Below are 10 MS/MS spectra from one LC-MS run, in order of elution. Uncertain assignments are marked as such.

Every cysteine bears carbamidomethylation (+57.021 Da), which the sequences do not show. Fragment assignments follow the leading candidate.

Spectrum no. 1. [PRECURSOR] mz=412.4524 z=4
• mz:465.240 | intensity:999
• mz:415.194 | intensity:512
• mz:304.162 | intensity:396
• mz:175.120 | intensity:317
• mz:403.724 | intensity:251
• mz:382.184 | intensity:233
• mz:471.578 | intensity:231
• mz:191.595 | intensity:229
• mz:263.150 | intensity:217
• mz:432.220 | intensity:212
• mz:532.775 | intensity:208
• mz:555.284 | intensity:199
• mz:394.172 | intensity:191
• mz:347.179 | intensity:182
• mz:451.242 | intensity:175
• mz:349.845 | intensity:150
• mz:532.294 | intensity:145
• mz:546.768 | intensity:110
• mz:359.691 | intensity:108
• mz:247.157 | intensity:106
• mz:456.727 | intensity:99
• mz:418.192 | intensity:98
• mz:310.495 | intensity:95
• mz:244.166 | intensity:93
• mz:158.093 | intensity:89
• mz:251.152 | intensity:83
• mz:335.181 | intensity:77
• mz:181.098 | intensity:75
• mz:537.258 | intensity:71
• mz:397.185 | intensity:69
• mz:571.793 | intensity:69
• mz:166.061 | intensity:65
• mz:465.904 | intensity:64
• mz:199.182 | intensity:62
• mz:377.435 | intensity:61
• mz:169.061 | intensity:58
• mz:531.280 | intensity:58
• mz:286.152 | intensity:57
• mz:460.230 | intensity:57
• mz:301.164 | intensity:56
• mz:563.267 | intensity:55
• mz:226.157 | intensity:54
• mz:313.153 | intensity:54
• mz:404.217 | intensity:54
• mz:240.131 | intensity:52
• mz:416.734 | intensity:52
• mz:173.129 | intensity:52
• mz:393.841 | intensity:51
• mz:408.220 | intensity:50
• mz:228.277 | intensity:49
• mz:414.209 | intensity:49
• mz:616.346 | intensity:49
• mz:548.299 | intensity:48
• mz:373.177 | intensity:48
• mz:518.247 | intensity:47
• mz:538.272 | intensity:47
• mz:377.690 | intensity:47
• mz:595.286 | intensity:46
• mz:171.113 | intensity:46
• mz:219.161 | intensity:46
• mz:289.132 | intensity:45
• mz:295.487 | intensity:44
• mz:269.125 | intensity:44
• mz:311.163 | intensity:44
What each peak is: nothing assigned
Ranked matches: none found

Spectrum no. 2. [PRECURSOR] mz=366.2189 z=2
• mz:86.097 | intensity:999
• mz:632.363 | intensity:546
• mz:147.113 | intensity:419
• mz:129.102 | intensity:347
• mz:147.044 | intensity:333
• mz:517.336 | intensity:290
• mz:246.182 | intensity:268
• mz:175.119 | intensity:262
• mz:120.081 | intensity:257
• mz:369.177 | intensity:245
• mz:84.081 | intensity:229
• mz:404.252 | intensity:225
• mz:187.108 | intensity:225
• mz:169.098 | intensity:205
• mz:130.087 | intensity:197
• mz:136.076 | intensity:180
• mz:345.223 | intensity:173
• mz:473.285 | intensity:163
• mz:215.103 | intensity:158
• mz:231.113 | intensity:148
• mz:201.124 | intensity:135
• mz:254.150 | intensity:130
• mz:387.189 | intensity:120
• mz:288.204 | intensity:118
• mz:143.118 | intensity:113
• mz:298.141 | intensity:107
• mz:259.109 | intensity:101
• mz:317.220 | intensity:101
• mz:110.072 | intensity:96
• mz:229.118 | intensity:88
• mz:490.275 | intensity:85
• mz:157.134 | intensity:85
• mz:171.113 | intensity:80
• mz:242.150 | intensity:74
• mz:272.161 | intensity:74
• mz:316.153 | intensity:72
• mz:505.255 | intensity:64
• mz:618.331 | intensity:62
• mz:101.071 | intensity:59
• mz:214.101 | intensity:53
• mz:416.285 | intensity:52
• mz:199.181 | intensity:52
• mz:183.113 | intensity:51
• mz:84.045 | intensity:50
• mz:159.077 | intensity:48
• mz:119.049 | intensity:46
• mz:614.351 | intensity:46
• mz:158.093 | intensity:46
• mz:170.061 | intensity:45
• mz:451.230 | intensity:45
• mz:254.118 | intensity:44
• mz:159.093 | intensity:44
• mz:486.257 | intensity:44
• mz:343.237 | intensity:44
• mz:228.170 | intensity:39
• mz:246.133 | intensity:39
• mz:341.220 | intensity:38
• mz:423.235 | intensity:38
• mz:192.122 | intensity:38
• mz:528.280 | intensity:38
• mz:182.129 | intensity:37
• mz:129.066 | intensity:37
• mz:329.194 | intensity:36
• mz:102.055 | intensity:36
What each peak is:
y1 +K	147.113
y2 +V	246.182
y3 +A	317.220
y4 +S	404.252
y5 +L	517.336
y6 +D	632.363
b2 +VD	215.103
b5 +LSA	486.257
y1-H2O	129.102
y1-NH3	130.087
y2-H2O	228.170
y6-H2O	614.351
a2	187.108
int(AV-CO)	143.118
int(SA)	159.077
int(AV)	171.113
int(LS-H2O)	183.113
int(LS)	201.124
int(DL)	229.118
int(LSA-H2O)	254.150
int(LSA)	272.161
int(DLS-H2O)	298.141
int(DLS)	316.153
int(DLSA)	387.189
imm. K-NH3	84.081
imm. L/I	86.097
Ranked matches:
1) VDLSAVK (0.95)
Precursor error: +1.0 ppm
Residues whose order the peaks leave open: none

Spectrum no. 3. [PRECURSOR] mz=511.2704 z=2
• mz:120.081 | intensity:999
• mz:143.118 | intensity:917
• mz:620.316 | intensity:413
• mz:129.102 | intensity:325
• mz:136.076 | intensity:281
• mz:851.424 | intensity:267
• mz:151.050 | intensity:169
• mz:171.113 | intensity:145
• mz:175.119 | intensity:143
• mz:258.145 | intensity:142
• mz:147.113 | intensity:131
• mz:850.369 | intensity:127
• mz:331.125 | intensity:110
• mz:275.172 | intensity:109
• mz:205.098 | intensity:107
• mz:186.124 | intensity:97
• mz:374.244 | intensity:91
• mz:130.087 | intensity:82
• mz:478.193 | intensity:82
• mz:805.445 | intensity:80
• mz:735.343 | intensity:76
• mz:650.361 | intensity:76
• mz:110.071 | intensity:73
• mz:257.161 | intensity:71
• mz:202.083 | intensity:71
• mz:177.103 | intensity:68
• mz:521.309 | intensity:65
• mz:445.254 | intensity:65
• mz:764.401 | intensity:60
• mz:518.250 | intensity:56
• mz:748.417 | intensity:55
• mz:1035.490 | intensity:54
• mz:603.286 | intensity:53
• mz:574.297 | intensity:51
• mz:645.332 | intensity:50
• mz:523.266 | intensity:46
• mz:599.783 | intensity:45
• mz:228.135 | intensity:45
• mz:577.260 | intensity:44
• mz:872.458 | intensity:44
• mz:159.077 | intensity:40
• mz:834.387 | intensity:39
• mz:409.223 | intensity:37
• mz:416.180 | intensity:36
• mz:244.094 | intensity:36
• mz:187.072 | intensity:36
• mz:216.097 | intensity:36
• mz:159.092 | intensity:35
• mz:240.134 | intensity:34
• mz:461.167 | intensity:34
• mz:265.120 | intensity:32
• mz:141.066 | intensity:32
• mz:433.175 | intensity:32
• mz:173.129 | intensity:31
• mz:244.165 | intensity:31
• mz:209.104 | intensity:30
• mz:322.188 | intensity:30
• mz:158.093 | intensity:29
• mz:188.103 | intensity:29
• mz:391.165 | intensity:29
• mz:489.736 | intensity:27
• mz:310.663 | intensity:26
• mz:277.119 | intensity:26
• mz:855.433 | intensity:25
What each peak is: nothing assigned
Ranked matches: none found
A peptide near this m/z would explain some peaks: FGEYGKDDPNSFR/3 at m/z 511.23, with y1 175.119, b2 205.098, y2 322.188, y4 523.266, y5 620.316, y6 735.343, y7 850.369, y9 1035.490

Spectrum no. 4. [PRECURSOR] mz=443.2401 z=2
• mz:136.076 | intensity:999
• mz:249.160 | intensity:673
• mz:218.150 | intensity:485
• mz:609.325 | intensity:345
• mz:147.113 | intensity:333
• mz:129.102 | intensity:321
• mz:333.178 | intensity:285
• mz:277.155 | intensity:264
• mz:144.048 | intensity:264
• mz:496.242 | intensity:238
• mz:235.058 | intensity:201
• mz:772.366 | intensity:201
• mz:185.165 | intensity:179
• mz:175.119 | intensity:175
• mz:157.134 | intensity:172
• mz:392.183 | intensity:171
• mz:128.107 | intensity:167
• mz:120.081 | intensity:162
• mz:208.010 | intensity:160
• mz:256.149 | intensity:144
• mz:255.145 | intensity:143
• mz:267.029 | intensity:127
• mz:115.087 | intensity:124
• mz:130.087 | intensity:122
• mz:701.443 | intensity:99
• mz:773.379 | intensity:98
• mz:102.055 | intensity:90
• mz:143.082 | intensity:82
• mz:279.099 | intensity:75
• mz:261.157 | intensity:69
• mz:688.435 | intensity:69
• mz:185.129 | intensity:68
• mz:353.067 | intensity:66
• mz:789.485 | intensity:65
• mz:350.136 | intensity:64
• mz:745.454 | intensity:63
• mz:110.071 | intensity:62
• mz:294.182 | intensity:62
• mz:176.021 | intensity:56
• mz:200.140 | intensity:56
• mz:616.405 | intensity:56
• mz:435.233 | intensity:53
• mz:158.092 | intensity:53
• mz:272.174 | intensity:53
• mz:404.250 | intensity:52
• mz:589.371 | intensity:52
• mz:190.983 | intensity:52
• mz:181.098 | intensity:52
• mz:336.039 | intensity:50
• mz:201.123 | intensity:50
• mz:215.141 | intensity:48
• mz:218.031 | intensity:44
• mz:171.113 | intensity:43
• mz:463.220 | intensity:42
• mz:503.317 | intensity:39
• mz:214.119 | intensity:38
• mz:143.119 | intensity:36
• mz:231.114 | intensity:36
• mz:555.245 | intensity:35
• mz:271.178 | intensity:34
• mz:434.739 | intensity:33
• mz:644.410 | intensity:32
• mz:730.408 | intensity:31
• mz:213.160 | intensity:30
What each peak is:
y1 +K	147.113
y2 +A	218.150
y3 +D	333.178
y4 +Y	496.242
y5 +L	609.325
b2 +IY	277.155
y1-H2O	129.102
y1-NH3	130.087
y2-H2O	200.140
y2-NH3	201.123
a2	249.160
int(YD)	279.099
int(YDA)	350.136
int(LYD)	392.183
int(LYDA)	463.220
int(YLYD)	555.245
imm. Y	136.076
Ranked matches:
1) IYLYDAK (0.85)
Precursor error: +1.4 ppm
Residues whose order the peaks leave open: I1-Y2

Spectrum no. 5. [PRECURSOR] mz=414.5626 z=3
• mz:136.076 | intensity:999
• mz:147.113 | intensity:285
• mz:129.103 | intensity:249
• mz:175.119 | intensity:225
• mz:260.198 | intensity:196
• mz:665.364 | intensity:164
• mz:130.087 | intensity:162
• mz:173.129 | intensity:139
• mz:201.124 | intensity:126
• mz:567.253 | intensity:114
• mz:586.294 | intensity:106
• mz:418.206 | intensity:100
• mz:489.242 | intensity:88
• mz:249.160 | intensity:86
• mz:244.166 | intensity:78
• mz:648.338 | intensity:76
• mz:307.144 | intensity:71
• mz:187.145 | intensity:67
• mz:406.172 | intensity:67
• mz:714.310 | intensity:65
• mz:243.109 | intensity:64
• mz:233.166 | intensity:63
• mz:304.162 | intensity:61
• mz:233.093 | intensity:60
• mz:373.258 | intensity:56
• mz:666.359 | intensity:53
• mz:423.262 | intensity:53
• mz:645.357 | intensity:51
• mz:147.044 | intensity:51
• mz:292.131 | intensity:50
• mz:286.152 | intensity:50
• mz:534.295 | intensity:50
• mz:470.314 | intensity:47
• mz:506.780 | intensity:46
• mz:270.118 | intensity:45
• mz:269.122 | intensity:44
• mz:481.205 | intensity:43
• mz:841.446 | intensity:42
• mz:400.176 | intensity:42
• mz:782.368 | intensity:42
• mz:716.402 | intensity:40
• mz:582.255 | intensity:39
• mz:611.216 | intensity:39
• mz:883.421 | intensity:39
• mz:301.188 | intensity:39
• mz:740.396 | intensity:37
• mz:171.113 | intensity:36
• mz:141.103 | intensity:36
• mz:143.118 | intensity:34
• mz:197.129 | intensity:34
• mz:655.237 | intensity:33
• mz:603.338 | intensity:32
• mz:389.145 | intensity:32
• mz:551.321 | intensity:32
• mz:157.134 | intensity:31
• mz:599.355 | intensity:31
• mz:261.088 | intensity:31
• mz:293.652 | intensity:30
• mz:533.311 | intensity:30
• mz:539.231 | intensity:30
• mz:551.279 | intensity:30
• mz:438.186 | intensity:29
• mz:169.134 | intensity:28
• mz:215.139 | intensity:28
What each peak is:
y1 +K	147.113
y2 +I	260.198
y5 +LDD	603.338
y6 +H	740.396
y7 +T	841.446
b2 +VT	201.124
y1-H2O	129.103
y1-NH3	130.087
a2	173.129
Ranked matches:
1) VTSLTHLDDIK (0.90)
Precursor error: -0.3 ppm
Residues whose order the peaks leave open: V1-T2, S3-L4, L7-D9

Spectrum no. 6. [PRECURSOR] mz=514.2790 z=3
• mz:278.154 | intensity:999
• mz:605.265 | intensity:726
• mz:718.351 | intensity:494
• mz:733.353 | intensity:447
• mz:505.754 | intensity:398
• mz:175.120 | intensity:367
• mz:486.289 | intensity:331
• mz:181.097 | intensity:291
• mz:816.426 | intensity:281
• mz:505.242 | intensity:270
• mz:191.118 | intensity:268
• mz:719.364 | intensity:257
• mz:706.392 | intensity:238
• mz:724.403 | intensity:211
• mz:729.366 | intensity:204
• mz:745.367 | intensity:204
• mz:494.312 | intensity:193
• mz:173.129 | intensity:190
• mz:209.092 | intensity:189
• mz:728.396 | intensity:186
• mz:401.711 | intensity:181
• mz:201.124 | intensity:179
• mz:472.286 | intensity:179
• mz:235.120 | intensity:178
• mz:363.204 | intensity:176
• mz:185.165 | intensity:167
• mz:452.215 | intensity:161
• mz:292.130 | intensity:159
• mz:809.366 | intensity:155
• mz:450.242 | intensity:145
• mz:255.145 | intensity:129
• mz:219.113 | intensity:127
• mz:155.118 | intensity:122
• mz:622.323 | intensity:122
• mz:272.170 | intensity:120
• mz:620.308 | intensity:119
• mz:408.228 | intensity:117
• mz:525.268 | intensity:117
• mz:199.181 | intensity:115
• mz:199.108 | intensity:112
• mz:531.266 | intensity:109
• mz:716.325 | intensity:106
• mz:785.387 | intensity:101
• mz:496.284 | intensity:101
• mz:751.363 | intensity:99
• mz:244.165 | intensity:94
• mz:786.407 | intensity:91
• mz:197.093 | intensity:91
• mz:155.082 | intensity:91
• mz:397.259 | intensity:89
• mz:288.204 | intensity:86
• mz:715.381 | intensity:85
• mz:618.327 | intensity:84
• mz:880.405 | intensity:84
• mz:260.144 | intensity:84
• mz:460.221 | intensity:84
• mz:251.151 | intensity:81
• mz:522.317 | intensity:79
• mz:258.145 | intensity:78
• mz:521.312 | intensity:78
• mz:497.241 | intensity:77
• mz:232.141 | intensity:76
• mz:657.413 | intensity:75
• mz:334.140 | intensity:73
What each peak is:
y3 +HIK	397.259
y4 +P	494.312
y6 +ET	724.403
b5	605.265
b6 +L	718.351
y6-H2O	706.392
Ranked matches:
1) FRDADLVETPHIK (0.75)

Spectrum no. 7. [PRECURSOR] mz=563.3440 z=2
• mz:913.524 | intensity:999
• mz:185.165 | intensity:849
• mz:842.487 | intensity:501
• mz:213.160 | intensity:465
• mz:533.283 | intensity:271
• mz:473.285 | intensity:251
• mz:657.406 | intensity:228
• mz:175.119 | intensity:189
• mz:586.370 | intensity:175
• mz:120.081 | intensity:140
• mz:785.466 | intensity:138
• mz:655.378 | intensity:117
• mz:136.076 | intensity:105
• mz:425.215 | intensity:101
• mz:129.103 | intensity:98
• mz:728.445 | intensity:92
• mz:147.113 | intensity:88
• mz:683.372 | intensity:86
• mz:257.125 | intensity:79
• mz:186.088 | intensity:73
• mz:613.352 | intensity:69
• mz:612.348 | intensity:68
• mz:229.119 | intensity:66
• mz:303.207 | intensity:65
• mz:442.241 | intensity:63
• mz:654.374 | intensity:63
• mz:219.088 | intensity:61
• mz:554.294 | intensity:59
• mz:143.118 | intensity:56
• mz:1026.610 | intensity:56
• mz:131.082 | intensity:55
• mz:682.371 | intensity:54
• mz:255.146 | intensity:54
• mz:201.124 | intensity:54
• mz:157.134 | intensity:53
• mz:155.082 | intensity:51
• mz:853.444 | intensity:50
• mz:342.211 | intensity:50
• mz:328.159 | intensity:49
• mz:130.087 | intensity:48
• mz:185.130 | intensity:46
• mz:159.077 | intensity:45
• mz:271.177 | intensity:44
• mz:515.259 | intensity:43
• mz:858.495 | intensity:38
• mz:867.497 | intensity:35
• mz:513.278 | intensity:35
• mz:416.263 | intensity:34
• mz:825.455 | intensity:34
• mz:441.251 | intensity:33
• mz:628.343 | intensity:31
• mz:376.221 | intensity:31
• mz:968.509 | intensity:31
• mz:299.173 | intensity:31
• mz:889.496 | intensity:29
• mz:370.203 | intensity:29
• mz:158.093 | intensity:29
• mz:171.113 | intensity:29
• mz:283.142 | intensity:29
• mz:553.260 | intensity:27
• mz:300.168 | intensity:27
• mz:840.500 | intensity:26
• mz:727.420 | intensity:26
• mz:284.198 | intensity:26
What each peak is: nothing assigned
Ranked matches: no peptide assigned

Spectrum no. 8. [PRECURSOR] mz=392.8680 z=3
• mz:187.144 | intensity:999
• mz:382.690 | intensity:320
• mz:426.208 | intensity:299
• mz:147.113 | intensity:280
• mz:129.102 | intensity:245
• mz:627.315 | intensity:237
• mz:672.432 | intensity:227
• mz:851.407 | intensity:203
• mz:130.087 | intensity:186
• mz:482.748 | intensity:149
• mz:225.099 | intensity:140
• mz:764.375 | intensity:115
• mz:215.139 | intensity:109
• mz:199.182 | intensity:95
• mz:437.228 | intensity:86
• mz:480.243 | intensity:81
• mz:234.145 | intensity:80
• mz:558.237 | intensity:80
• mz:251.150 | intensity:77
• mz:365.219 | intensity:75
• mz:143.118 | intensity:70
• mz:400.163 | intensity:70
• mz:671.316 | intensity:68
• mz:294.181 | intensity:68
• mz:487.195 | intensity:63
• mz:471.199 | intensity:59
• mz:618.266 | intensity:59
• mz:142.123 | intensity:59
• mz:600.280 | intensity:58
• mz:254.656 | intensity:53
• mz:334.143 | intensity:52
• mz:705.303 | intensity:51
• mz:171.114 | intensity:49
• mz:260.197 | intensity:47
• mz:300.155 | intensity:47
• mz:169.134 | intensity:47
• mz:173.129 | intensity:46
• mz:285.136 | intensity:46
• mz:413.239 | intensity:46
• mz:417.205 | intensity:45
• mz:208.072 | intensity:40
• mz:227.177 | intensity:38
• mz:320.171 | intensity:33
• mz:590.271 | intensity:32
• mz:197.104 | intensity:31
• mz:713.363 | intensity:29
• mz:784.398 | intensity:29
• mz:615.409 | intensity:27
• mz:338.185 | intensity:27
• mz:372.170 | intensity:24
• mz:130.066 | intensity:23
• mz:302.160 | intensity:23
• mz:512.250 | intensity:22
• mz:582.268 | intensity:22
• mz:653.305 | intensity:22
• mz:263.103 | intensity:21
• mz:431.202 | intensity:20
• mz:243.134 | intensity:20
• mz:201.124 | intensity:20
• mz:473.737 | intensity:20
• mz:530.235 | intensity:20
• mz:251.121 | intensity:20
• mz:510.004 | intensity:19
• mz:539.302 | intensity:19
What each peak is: nothing assigned
Ranked matches: no reliable match

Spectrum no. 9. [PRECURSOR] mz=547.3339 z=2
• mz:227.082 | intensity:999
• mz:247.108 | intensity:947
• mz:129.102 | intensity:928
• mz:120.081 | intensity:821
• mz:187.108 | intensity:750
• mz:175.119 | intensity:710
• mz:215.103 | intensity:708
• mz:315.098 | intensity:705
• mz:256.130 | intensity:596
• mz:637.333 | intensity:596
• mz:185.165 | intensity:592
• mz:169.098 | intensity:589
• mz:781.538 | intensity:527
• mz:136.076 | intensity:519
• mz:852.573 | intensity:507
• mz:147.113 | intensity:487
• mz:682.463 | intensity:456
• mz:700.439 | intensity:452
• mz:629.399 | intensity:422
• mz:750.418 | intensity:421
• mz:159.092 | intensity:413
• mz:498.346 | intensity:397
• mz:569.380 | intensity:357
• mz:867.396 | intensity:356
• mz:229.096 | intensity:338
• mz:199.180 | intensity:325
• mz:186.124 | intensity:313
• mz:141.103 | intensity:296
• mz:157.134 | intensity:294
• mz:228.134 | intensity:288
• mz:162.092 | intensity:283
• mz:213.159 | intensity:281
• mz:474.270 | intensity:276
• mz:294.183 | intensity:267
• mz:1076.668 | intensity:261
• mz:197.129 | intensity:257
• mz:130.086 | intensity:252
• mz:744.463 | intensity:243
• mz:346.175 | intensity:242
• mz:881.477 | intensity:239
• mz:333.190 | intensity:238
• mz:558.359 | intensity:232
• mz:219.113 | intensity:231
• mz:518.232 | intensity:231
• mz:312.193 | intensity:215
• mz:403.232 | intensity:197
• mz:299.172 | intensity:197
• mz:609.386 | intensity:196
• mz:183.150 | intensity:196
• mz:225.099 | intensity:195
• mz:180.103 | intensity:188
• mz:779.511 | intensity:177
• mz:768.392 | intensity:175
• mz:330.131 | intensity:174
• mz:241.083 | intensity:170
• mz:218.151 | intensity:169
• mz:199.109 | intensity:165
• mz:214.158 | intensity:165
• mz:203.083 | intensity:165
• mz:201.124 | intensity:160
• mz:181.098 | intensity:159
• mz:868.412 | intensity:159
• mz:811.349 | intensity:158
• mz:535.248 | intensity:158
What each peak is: nothing assigned
Ranked matches: unidentified

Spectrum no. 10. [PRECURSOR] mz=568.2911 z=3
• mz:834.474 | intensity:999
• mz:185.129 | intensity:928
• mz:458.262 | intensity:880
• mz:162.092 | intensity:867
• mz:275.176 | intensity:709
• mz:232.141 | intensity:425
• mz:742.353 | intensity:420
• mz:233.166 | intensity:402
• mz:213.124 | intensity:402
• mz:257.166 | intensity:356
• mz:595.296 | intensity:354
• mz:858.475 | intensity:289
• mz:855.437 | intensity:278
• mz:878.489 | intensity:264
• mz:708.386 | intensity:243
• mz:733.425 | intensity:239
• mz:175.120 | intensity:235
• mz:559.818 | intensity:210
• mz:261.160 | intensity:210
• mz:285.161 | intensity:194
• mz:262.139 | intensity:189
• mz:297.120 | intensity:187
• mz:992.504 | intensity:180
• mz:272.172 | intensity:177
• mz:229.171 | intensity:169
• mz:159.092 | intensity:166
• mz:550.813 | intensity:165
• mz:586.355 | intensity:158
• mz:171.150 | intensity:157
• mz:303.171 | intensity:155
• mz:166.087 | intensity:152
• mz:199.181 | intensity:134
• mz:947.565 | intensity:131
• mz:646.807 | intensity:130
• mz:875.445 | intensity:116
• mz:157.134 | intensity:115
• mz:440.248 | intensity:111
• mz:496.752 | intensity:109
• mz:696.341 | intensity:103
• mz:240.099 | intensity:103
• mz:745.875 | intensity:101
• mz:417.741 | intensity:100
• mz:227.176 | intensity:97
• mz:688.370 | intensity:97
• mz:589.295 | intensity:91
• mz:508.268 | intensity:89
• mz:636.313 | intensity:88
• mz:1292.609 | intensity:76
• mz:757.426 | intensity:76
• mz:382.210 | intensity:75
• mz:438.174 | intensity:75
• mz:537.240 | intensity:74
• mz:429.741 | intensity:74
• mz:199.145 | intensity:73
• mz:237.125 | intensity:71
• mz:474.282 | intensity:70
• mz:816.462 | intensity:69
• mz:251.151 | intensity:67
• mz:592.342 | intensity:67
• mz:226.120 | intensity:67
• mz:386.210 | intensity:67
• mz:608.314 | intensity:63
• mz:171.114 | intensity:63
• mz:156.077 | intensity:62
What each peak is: nothing assigned
Ranked matches: no reliable match

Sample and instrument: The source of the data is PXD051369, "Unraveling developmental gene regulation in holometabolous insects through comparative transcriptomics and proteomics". The sample comes from Bombyx mori. The sample: material: whole animal; time: pupa, day 3 post-pupation; stage: pupa. Protein cleavage by trypsin. Instrument used: Orbitrap Exploris 480. Fragmentation used: HCD.